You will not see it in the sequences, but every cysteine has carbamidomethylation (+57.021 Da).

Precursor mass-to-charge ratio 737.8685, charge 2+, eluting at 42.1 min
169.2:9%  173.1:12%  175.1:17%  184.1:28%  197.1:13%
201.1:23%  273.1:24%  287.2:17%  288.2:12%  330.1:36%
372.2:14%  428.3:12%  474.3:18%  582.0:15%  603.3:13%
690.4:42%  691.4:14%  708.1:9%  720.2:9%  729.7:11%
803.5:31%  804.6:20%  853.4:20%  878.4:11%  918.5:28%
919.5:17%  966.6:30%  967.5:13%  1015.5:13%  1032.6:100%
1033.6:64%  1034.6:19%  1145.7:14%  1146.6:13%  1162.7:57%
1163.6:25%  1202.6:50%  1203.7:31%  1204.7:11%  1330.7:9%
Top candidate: (carb)-TGAGINDLSEWIR (90%)
Mods: carbamylation on the N-terminus | Chemical formula: C63H99N19O22 | Monoisotopic mass: 1473.7212 Da | Explained intensity: 63% | Observed mass: 1473.722 Da | Order not fixed by the main ion series: G2-A3
Explained peaks:
169.2:9%[?]  173.1:12%[?]  175.1:17%[y1]  184.1:28%[b2-H2O]  197.1:13%[?]
201.1:23%[?]  273.1:24%[b3]  287.2:17%[?]  288.2:12%[y2]  330.1:36%[b4]
372.2:14%[?]  428.3:12%[?]  474.3:18%[y3]  582.0:15%[?]  603.3:13%[y4]
690.4:42%[y5]  691.4:14%[y5 isotope]  708.1:9%[?]  720.2:9%[?]  729.7:11%[?]
803.5:31%[y6]  804.6:20%[y6 isotope]  853.4:20%[?]  878.4:11%[?]  918.5:28%[y7]
919.5:17%[y7 isotope]  966.6:30%[?]  967.5:13%[?]  1015.5:13%[y8-NH3]  1032.6:100%[y8]
1033.6:64%[y8 isotope]  1034.6:19%[?]  1145.7:14%[y9]  1146.6:13%[?]  1162.7:57%[?]
1163.6:25%[?]  1202.6:50%[y10]  1203.7:31%[y10 isotope]  1204.7:11%[?]  1330.7:9%[y12]

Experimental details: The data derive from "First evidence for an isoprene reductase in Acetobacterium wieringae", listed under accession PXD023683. Sample conditions: organism: enrichment culture (Acetobacterium wieringae and Comamonas sp.); material: cells; medium: H2/bicarbonate minimal medium; treatment: isoprene; time: 10 days. Digestion: trypsin. Which instrument and fragmentation? Orbitrap Fusion Lumos and HCD. Fragment tolerance: 0.5 m/z.